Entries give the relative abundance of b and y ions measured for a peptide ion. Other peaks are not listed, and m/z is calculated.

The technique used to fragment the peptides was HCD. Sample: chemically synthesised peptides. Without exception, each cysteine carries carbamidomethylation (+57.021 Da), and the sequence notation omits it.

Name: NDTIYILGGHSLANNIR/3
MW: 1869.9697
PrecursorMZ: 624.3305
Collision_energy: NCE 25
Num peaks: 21
230.077 19 b2
331.125 10 b3
444.209 3 b4
462.754 1 y8²⁺
491.265 3 y9²⁺
519.776 17 y10²⁺
576.318 28 y11²⁺
587.326 4 y5
607.272 3 b5
632.860 26 y12²⁺
678.351 2 b13²⁺
700.410 2 y6
714.391 100 y13²⁺
770.933 43 y14²⁺
787.442 5 y7
821.457 54 y15²⁺
878.971 10 y16²⁺
924.501 2 y8
981.522 2 y9
1038.544 7 y10
1151.628 5 y11

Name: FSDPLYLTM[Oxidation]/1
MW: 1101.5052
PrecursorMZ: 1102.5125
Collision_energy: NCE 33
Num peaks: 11
166.053 30 y1
267.101 100 y2
350.135 26 b3
380.185 23 y3
447.187 20 b4
543.248 27 y4
560.271 43 b5
723.335 63 b6
753.385 28 y6
836.419 34 b7
937.467 8 b8

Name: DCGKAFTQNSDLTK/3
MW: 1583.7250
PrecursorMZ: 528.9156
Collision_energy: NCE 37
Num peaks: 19
147.113 63 y1
248.160 100 y2
276.065 54 b2
333.086 11 b3
361.245 65 y3
461.181 12 b4
476.271 30 y4
532.218 37 b5
563.304 68 y5
626.830 4 y11²⁺
655.341 9 y12²⁺
677.346 98 y6
679.287 28 b6
780.334 11 b7
805.405 23 y7
906.453 26 y8
908.393 4 b8
1053.521 16 y9
1124.558 19 y10